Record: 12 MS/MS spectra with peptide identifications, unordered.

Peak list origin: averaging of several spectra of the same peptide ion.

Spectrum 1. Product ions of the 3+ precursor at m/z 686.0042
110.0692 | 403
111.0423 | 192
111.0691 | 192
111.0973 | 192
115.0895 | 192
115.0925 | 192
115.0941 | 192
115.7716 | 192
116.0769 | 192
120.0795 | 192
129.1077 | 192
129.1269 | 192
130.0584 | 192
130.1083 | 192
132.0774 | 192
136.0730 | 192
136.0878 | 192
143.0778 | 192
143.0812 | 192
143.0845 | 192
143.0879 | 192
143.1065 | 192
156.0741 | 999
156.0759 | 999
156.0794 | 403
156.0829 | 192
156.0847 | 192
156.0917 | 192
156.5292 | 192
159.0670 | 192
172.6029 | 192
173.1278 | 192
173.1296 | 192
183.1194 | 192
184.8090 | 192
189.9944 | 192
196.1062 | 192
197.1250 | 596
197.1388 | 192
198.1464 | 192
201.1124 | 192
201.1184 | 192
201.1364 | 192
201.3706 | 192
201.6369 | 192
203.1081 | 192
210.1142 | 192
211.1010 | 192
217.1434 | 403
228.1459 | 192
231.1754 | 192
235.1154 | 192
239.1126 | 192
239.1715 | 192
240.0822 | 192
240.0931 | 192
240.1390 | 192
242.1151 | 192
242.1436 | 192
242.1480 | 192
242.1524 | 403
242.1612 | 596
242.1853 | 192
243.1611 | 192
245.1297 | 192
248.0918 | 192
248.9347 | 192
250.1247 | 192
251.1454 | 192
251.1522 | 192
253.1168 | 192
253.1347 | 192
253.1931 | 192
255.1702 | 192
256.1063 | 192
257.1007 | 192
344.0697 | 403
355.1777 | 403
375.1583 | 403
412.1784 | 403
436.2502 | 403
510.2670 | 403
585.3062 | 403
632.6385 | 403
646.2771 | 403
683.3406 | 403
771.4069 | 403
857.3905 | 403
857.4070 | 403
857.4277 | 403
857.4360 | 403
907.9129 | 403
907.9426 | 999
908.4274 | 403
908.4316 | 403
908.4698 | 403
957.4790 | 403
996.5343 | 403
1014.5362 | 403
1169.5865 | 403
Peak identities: imm. H = 110.0692; a2 = 115.0895; imm. F = 120.0795; b2 = 143.0812; y1 = 156.0759; int GPS = 242.1151; b3 = 242.1480; y2-H2O = 251.1522; y5 = 510.2670; y11(2+) = 585.3062; y15(2+) = 771.4069; y17(2+) = 857.4070; y18(2+) = 907.9426; y9-NH3 = 908.4316; y19(2+) = 957.4790; y11 = 1169.5865
Proposed peptides:
- AAVTGDTVGDPFKDTAGPSLH (highly likely, 90%)

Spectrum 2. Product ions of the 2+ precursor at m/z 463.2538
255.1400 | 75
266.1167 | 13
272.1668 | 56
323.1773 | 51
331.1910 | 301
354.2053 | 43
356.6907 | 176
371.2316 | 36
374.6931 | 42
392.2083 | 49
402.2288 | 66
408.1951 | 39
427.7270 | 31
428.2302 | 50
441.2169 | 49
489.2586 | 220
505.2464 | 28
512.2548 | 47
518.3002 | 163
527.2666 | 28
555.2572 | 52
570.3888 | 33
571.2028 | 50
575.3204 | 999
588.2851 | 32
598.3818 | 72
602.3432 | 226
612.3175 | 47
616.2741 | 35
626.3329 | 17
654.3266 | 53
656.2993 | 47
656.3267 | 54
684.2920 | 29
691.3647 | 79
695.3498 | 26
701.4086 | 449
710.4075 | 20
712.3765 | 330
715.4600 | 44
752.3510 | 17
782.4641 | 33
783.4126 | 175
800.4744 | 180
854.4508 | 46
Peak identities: y2-NH3 = 255.1400; int AHG = 266.1167; y2 = 272.1668; y3-NH3 = 354.2053; y6(2+) = 356.6907; y3 = 371.2316; y7(2+) = 392.2083; b5 = 408.1951; y8(2+) = 427.7270; int HGFV = 441.2169; y4 = 518.3002; a6 = 527.2666; b6 = 555.2572; y5 = 575.3204; a7 = 626.3329; b7 = 654.3266; y6-NH3 = 695.3498; y6 = 712.3765; y7 = 783.4126; y8 = 854.4508
Proposed peptides:
- AAAHGFVPR (almost certain, 99%)

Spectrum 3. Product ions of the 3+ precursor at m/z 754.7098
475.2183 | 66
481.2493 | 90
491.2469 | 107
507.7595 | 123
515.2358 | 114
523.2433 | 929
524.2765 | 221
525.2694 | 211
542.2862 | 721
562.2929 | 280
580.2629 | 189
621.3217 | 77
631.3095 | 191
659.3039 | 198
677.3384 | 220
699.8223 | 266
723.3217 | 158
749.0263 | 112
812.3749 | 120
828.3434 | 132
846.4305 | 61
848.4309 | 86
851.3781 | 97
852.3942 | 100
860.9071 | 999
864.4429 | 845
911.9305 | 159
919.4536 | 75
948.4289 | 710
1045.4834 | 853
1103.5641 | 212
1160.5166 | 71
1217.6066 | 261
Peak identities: int PPGAPA = 491.2469; y10(2+) = 523.2433; b5-H2O = 524.2765; b5 = 542.2862; y11(2+) = 580.2629; b6-H2O = 621.3217; y14(2+) = 699.8223; y7 = 723.3217; parent-NH3(3+) = 749.0263; y17(2+) = 812.3749; b9-H2O = 846.4305; y8 = 851.3781; y18-NH3(2+) = 852.3942; y18(2+) = 860.9071; b9 = 864.4429; y9 = 948.4289; y10 = 1045.4834; b12 = 1103.5641; b13 = 1217.6066
Proposed peptides:
- ALQQTPPGAPAANPPQGGDFEAK (highly likely, 90%)

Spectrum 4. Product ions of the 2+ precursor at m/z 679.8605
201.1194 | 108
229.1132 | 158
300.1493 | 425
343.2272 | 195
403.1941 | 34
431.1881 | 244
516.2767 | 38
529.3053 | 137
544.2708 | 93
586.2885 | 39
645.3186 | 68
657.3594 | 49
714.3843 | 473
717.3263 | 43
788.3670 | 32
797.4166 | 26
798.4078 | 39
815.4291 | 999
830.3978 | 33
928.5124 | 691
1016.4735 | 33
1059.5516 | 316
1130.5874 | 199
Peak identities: a2 = 201.1194; b2 = 229.1132; b3 = 300.1493; y3 = 343.2272; a4 = 403.1941; b4 = 431.1881; a5 = 516.2767; y4 = 529.3053; b5 = 544.2708; b6 = 645.3186; y5 = 657.3594; y6 = 714.3843; y7-H2O = 797.4166; y7-NH3 = 798.4078; y7 = 815.4291; b8 = 830.3978; y8 = 928.5124; b9 = 1016.4735; y9 = 1059.5516; y10 = 1130.5874
Proposed peptides:
- DLAMITGQWPVK (almost certain, 99%)

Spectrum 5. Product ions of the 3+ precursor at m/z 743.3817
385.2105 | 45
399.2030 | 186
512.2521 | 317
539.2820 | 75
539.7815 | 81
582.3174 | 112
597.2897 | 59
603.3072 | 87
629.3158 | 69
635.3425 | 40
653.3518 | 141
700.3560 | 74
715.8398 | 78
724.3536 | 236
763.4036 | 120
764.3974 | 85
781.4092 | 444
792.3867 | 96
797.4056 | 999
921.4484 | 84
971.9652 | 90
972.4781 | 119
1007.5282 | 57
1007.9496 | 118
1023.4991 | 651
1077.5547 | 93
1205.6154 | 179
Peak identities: y8(2+) = 399.2030; y10(2+) = 512.2521; b6 = 582.3174; y6 = 629.3158; b7-H2O = 635.3425; b7 = 653.3518; y7 = 700.3560; y14-NH3(2+) = 715.8398; y14(2+) = 724.3536; b8-H2O = 763.4036; b8-H2O iso1 = 764.3974; b8 = 781.4092; y8 = 797.4056; y19(2+) = 971.9652; y19(2+) iso1 = 972.4781; y10 = 1023.4991; b11 = 1077.5547; b12 = 1205.6154
Proposed peptides:
- ALTPAQAQPQAQPEPAADKPQA (highly likely, 90%)

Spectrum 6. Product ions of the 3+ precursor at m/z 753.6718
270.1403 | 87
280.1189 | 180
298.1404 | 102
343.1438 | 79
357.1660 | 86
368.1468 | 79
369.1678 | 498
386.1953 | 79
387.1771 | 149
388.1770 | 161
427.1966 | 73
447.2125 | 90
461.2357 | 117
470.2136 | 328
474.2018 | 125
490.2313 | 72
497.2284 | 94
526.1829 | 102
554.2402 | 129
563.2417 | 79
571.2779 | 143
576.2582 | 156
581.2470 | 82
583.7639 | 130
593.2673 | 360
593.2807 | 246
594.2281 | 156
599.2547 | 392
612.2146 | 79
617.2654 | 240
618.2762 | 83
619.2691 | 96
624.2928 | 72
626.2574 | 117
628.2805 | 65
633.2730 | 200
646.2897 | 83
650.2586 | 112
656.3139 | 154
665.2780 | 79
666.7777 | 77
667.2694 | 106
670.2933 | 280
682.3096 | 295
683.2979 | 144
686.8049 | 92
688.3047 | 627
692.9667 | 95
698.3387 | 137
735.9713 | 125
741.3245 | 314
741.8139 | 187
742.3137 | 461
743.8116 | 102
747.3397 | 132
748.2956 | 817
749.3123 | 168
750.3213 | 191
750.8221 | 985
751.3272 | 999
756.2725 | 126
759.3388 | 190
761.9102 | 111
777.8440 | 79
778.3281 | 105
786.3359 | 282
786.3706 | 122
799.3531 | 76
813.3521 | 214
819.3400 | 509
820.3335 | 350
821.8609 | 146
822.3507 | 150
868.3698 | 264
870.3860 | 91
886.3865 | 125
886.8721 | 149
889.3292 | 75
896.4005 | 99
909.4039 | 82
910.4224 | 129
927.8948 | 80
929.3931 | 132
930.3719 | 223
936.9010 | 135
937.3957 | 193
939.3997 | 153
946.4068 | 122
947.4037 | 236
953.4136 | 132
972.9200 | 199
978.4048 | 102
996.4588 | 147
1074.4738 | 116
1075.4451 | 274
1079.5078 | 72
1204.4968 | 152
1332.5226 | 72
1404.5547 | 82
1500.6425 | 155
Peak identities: y5-NH3(2+) = 280.1189; b3-H2O = 298.1404; b4-H2O = 369.1678; y3-H2O = 386.1953; b4 = 387.1771; y4 = 461.2357; b5-H2O = 470.2136; y9(2+) = 474.2018; y5 = 576.2582; y11-NH3(2+) = 594.2281; b6-H2O = 599.2547; b6 = 617.2654; b6 iso1 = 618.2762; y6 = 633.2730; y12(2+) = 666.7777; y12(2+) iso1 = 667.2694; b7-H2O = 670.2933; int PAQEQQ = 682.3096; b7 = 688.3047; b8-H2O = 741.3245; y14-H2O(2+) = 741.8139; y14-NH3(2+) = 742.3137; y7 = 748.2956; y14(2+) = 750.8221; y14(2+) iso1 = 751.3272; b8 = 759.3388; y15-NH3(2+) = 777.8440; y15(2+) = 786.3359; y16-NH3(2+) = 813.3521; y8 = 819.3400; y8 iso1 = 820.3335; y16(2+) = 821.8609; y16(2+) iso1 = 822.3507; y17(2+) = 886.3865; b10-H2O = 909.4039; y18-H2O(2+) = 927.8948; y9-H2O = 929.3931; y9-NH3 = 930.3719; y18(2+) = 936.9010; y18(2+) iso1 = 937.3957; y9 = 947.4037; y10 = 1075.4451; y11 = 1204.4968; y12 = 1332.5226; y14 = 1500.6425
Proposed peptides:
- (ac)-ATTATEAAPAQEQQAN(deam)GN(deam)GEQK (almost certain, 98%)

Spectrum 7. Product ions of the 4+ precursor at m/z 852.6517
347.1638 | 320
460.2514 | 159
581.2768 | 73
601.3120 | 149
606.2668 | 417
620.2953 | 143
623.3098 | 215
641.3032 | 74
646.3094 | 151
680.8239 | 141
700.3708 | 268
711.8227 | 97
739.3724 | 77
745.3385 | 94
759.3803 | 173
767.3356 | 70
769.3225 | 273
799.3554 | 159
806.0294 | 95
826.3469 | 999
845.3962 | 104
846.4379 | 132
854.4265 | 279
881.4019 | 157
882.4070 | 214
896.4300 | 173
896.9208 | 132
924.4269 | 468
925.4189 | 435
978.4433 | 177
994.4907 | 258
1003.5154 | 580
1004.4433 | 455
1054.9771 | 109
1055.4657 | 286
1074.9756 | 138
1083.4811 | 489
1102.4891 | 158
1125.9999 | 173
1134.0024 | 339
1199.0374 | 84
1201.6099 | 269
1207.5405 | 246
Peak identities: b3 = 347.1638; b4 = 460.2514; y6 = 606.2668; b5 = 623.3098; y7 = 769.3225; y8 = 826.3469; y17(2+) = 845.3962; b8 = 881.4019; y19(2+) = 924.4269; y9 = 925.4189; y10-H2O = 978.4433; b9 = 994.4907; y20(2+) = 1004.4433; y21(2+) = 1054.9771; y22-NH3(2+) = 1074.9756; y22(2+) = 1083.4811; y23(2+) = 1134.0024; y24-NH3(2+) = 1199.0374; y24(2+) = 1207.5405
Proposed peptides:
- AFQLYNSGIFTGTC(cam)GTALDHGVTAVGYGTEN(deam)GK (highly likely, 90%)

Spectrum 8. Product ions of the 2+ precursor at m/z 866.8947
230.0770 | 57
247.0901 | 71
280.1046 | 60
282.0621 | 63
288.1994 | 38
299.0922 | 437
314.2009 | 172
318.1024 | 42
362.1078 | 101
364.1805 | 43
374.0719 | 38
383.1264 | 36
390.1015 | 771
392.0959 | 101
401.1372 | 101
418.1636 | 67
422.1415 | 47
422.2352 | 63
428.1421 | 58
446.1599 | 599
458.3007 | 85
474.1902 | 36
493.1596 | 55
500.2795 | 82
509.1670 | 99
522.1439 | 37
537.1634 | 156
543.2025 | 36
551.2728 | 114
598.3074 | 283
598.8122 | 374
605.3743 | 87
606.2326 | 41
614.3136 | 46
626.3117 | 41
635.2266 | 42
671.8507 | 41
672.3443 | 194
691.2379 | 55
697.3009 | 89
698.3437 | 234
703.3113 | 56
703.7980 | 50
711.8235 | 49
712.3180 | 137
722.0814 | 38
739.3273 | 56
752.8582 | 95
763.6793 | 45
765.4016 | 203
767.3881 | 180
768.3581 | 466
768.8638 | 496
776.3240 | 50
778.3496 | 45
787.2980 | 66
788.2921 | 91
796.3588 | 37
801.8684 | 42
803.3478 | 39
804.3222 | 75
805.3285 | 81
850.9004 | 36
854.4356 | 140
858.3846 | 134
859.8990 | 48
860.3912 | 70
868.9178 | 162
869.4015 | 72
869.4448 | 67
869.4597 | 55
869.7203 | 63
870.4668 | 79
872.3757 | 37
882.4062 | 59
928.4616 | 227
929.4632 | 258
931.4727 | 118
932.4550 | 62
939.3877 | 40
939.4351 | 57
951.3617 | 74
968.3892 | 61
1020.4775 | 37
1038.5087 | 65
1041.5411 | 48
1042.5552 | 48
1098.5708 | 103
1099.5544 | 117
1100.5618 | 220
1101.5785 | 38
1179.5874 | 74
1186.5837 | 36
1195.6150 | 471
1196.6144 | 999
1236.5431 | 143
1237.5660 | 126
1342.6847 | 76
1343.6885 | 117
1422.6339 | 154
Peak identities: y2 = 288.1994; b3-NH3 = 374.0719; y4 = 458.3007; y10(2+) = 598.3074; y10(2+) iso1 = 598.8122; y5 = 605.3743; y11(2+) = 671.8507; y6 = 765.4016; b7-H2O = 787.2980; b7-NH3 = 788.2921; b7 = 805.3285; parent-NH3(2+) = 858.3846; y7 = 928.4616; y7 iso1 = 929.4632; b8-NH3 = 951.3617; b8 = 968.3892; y8 = 1041.5411; y8 iso1 = 1042.5552; y9 = 1098.5708; y10 = 1195.6150; y11 = 1342.6847; y11 iso1 = 1343.6885
Proposed peptides:
- DN(deam)C(cam)FPGLYC(cam)FGLLR (almost certain, 99%)

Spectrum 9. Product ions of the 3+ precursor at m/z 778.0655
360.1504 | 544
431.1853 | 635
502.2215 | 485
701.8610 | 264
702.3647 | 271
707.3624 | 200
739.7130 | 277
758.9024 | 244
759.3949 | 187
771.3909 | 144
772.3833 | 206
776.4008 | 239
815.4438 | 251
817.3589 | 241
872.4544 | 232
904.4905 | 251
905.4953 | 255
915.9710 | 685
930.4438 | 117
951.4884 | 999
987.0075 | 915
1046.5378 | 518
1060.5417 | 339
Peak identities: b3 = 360.1504; b4 = 431.1853; b5 = 502.2215; y13(2+) = 701.8610; y13(2+) iso1 = 702.3647; y20(3+) = 707.3624; y21(3+) = 739.7130; parent-NH3(3+) = 772.3833; b8 = 817.3589; y16(2+) = 872.4544; y17(2+) = 915.9710; b9 = 930.4438; y18(2+) = 951.4884; y19(2+) = 987.0075; y10 = 1046.5378; y20(2+) = 1060.5417
Proposed peptides:
- DPFAASDLINNKPEEALVGGFK (highly likely, 90%)

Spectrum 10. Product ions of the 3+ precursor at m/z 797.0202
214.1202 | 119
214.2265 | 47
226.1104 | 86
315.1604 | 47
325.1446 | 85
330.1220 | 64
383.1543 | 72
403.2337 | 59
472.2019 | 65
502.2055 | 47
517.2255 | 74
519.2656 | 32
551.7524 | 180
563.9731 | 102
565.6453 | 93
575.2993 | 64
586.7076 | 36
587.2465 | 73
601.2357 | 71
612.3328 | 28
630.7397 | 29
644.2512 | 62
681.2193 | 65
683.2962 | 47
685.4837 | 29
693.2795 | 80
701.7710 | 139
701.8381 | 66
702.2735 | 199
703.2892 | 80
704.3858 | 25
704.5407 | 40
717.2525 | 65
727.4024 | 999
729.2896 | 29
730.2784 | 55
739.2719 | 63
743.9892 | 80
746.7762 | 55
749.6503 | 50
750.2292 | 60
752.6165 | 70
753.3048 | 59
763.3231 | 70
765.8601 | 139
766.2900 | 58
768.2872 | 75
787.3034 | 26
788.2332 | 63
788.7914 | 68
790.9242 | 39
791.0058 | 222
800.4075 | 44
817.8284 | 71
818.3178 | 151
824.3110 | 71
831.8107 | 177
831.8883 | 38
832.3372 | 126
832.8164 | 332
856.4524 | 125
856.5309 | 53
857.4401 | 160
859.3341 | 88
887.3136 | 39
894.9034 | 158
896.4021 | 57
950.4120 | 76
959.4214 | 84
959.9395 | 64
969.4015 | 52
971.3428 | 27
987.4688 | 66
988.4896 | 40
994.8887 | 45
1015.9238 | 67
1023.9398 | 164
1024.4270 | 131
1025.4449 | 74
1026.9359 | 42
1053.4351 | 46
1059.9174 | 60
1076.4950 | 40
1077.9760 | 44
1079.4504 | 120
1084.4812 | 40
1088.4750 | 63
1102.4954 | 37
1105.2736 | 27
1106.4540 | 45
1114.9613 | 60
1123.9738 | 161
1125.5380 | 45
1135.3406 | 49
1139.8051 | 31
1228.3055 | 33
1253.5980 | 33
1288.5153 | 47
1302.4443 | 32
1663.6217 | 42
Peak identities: b3 = 214.1202; int EKG = 315.1604; b4-H2O = 325.1446; int AEE = 330.1220; y3 = 403.2337; b5 = 472.2019; y9(2+) = 551.7524; b11(2+) = 587.2465; b6 = 601.2357; y5-H2O = 612.3328; b12(2+) = 644.2512; b13-NH3(2+) = 693.2795; b13(2+) = 701.7710; b13(2+) iso1 = 702.2735; y6 = 727.4024; b7 = 730.2784; y19(3+) = 749.6503; y13(2+) = 765.8601; parent-H2O(3+) = 791.0058; b15(2+) = 831.8107; y7 = 856.4524; b8 = 859.3341; y15(2+) = 894.9034; y16-H2O(2+) = 950.4120; y16(2+) = 959.4214; y8 = 987.4688; y17(2+) = 1023.9398; y17(2+) iso1 = 1024.4270; y18-H2O(2+) = 1079.4504; y9-H2O = 1084.4812; y18(2+) = 1088.4750; y9 = 1102.4954; y19-H2O(2+) = 1114.9613; y19(2+) = 1123.9738
Proposed peptides:
- AAAEEEEEEKGNDMEPQVEVR (almost certain, 99%)

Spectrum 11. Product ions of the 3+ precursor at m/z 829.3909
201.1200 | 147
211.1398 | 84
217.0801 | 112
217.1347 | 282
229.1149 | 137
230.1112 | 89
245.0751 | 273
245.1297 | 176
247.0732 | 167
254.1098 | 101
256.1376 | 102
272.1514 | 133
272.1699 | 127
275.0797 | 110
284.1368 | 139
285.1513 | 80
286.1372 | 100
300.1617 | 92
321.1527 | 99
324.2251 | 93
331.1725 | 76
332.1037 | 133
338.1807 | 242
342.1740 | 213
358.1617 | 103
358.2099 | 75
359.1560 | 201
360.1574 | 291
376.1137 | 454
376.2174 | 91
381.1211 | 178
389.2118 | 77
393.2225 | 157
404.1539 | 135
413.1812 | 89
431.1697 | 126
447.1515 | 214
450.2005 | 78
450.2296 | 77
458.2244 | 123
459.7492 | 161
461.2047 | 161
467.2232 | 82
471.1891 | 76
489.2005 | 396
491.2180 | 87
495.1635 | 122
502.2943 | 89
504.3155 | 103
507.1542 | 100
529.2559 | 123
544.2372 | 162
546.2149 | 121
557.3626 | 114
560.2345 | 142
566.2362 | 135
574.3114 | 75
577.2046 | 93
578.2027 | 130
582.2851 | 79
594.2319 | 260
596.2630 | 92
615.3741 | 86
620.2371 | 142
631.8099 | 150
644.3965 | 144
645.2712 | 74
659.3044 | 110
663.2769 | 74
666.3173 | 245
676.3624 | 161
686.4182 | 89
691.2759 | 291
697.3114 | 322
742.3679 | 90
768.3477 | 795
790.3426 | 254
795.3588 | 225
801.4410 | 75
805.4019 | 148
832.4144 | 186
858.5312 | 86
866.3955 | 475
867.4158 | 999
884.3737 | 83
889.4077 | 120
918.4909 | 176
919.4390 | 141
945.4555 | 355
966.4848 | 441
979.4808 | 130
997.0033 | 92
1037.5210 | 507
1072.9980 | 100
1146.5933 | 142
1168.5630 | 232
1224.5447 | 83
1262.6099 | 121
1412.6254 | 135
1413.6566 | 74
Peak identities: b3-NH3 = 254.1098; b4 = 342.1740; y3 = 393.2225; y4-NH3 = 491.2180; y11(2+) = 631.8099; y6 = 666.3173; y7 = 795.3588; y8 = 866.3955; y9 = 979.4808; y21(2+) = 1072.9980; b14 = 1224.5447; y11 = 1262.6099
Proposed peptides:
- AQAAPPSAAGAESDPWLAESADFAR (highly likely, 90%)

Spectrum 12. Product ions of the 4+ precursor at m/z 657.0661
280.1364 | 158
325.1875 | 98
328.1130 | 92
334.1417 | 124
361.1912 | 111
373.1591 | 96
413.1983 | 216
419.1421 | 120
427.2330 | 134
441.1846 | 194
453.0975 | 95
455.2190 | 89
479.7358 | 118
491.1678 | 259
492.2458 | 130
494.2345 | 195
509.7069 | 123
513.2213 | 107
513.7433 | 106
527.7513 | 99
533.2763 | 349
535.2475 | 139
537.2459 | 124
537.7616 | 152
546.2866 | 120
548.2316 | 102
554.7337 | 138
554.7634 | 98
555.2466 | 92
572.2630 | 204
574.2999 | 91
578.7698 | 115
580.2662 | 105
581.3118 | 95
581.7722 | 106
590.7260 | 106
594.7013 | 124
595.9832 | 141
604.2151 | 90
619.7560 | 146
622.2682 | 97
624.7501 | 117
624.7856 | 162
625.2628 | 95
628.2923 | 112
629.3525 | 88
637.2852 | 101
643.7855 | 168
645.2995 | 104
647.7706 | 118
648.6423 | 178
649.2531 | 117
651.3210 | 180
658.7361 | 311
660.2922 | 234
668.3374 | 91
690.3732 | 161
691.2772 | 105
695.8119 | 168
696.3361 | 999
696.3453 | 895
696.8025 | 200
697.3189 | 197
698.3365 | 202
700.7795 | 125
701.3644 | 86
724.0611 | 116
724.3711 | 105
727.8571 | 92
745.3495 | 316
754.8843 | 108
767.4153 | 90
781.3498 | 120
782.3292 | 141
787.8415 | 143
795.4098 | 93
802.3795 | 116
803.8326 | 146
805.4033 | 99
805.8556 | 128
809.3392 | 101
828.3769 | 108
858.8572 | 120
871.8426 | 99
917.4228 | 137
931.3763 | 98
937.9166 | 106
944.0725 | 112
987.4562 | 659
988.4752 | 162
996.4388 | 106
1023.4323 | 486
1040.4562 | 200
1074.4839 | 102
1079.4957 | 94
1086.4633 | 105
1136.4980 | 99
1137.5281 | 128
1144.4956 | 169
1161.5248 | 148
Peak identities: b3 = 280.1364; int APGV = 325.1875; int PDD = 328.1130; y3 = 361.1912; int PDDL = 441.1846; int YPDD = 491.1678; y10(2+) = 494.2345; b6 = 533.2763; y11(2+) = 537.7616; y12-H2O(2+) = 572.2630; y13(2+) = 624.7856; y14(2+) = 660.2922; a7 = 668.3374; y15(2+) = 695.8119; b7 = 696.3453; y21(3+) = 698.3365; y16(2+) = 745.3495; y10 = 987.4562; y10 iso1 = 988.4752; b10 = 1023.4323; y11 = 1074.4839; b11 = 1136.4980; y12-NH3 = 1144.4956; y12 = 1161.5248
Proposed peptides:
- AHAPGVYPDDLVAASSSPGGGDKDVDK (highly likely, 90%)

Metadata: The sample was obtained from Zea mays. Fragment ions were generated by CID.